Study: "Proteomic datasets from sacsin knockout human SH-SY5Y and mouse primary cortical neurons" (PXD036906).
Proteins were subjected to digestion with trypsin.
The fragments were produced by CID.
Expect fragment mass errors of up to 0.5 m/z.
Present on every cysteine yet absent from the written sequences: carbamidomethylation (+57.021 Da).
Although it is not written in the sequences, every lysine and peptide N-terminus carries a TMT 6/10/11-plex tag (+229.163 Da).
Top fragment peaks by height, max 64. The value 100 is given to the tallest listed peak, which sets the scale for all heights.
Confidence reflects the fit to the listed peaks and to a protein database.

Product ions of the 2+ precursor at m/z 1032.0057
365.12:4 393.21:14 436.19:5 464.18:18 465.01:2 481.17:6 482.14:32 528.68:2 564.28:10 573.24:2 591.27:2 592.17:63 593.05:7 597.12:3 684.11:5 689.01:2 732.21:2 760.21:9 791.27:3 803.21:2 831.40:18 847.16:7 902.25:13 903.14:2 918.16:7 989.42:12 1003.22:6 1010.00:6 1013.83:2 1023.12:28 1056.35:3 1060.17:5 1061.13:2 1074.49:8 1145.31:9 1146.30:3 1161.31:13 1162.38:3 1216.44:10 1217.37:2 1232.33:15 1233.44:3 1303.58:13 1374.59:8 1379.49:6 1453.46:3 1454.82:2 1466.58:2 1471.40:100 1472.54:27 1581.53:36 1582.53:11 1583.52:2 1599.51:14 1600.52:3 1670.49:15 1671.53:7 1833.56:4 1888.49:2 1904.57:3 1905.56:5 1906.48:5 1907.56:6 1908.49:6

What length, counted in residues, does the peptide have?
18 residues long.

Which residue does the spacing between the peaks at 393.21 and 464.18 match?
Observed 70.97, residue mass 71.04, matched to alanine (A).

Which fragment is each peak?
482.14 is y(4); 597.12 is y(5); 684.11 is y(6); 847.16 is y(7); 918.16 is y(8); 989.42 is y(9); 1060.17 is y(10); 1161.31 is y(11); 1232.33 is y(12); 1303.58 is y(13); 1374.59 is y(14); 1471.40 is y(15); 1599.51 is y(16); 1670.49 is y(17); 393.21 is b(1); 464.18 is b(2); 592.17 is b(3); 760.21 is b(5); 831.40 is b(6); 902.25 is b(7); 1003.22 is b(8); 1074.49 is b(9); 1145.31 is b(10); 1216.44 is b(11); 1379.49 is b(12); 1466.58 is b(13); 1581.53 is b(14); 1453.46 is y(15)-H2O; 1056.35 is b(9)-H2O; 365.12 is a(1); 436.19 is a(2); 564.28 is a(3); 732.21 is a(5); 1023.12 is precursor-H2O²⁺; 593.05 is b(3)+i; 903.14 is b(7)+i; 1061.13 is y(10)+i; 1146.30 is b(10)+i; 1162.38 is y(11)+i; 1217.37 is b(11)+i; 1233.44 is y(12)+i; 1472.54 is y(15)+i; 1582.53 is b(14)+i; 1600.52 is y(16)+i; 1671.53 is y(17)+i

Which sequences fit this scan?
YAQPAAATAAAYSDSYGR 99%

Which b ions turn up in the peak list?
b1, b2, b3, b5, b6, b7, b8, b9, b10, b11, b12, b13 and b14.

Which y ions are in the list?
y4, y5, y6, y7, y8, y9, y10, y11, y12, y13, y14, y15, y16 and y17.

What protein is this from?
RNA binding protein fox-1 homolog 3 (Rbfox3, Q8BIF2), residues 320 to 337.